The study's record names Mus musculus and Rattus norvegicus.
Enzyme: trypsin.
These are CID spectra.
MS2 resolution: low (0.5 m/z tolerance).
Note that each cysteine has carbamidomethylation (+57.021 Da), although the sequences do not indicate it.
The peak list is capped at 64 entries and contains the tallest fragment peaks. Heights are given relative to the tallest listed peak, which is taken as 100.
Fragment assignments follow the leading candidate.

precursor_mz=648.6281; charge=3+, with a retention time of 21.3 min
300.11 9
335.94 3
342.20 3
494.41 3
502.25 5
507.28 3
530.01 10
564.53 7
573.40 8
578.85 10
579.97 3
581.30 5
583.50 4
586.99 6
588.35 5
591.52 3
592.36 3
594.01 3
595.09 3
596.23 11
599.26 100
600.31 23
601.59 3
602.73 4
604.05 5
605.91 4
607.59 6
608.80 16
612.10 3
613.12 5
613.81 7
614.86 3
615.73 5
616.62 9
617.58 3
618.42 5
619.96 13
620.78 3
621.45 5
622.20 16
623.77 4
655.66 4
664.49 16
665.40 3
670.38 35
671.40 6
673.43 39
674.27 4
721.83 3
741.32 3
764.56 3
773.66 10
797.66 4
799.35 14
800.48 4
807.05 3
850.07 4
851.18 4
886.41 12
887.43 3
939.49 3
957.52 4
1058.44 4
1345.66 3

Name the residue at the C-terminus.
That is lysine (K).

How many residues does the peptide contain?
The peptide has 19 residues.

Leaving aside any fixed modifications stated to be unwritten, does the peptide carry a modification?
Negative.

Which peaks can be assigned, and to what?
- 502.25: y(5)
- 599.26: y(6) +P
- 300.11: y(6)^2
- 670.38: y(7) +A
- 799.35: y(8) +E
- 886.41: y(9) +S
- 957.52: y(10) +A
- 602.73: y(12)^2 +SC
- 773.66: y(15)^2 +PED
- 494.41: b(9)^2
- 1058.44: b(10) +A
- 530.01: b(10)^2
- 573.40: b(11)^2 +S
- 1345.66: b(13) +EA
- 673.43: b(13)^2
- 721.83: b(14)^2 +P
- 581.30: y(6)-H2O
- 939.49: y(10)-H2O
- 664.49: b(13)-H2O^2
- 600.31: y(6) 13C
- 671.40: y(7) 13C
- 800.48: y(8) 13C
- 887.43: y(9) 13C

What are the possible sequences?
VKGNPEDSCASEAPGNSPK (confidence 99%)

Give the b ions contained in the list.
b9, b10, b11, b13 and b14.

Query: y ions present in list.
y5, y6, y7, y8, y9, y10, y12 and y15.

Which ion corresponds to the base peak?
That peak, m/z 599.26, is y(6): the last 6 residues (PGNSPK), charge 1+.